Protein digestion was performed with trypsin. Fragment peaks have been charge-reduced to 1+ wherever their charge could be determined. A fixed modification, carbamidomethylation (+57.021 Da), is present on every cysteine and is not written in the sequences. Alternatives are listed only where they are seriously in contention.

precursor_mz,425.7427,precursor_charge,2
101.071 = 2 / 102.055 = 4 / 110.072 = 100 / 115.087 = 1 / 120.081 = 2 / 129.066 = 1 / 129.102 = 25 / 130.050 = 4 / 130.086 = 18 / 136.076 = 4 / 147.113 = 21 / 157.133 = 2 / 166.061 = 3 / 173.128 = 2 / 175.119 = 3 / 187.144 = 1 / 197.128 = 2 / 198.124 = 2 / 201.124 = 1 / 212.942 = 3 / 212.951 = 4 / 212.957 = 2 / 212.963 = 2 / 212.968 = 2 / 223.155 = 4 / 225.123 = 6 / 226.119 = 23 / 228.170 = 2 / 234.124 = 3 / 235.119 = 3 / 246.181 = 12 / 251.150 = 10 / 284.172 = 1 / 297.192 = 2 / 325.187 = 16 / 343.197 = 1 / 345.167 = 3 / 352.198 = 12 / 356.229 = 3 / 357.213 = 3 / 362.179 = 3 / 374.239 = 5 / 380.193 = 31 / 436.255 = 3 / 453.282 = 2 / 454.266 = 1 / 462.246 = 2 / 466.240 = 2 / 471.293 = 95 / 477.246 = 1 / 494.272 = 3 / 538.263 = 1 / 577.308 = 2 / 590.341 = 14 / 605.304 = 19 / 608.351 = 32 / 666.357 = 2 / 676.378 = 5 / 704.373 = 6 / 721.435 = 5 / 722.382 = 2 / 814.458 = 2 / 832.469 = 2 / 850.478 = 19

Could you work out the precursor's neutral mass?
The value is 849.471 Da, the product of (m/z − 1.00728) and 2.

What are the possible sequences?
[Acetyl]-SLHPQVK - firm

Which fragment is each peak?
immonium Q (101.071), a1 (102.055), immonium H (110.072), y1-H2O (129.102), b1 (130.050), y1-NH3 (130.086), y1 (147.113), internal PQ-CO (198.124), internal LH-CO (223.155), b2-H2O (225.123), internal PQ (226.119), y2-H2O (228.170), internal HP (235.119), y2 (246.181), internal LH (251.150), internal PQV (325.187), a3 (352.198), y3-H2O (356.229), y3-NH3 (357.213), b3-H2O (362.179), y3 (374.239), b3 (380.193), y4-H2O (453.282), y4-NH3 (454.266), internal HPQV (462.246), y4 (471.293), b4 (477.246), a5 (577.308), b5 (605.304), y5 (608.351), a6 (676.378), b6 (704.373), y6 (721.435), p (850.478)

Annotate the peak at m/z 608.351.
The ion y5 accounts for m/z 608.351: the last 5 residues (HPQVK), charge 1+.

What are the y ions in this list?
y1, y2, y3, y4, y5 and y6.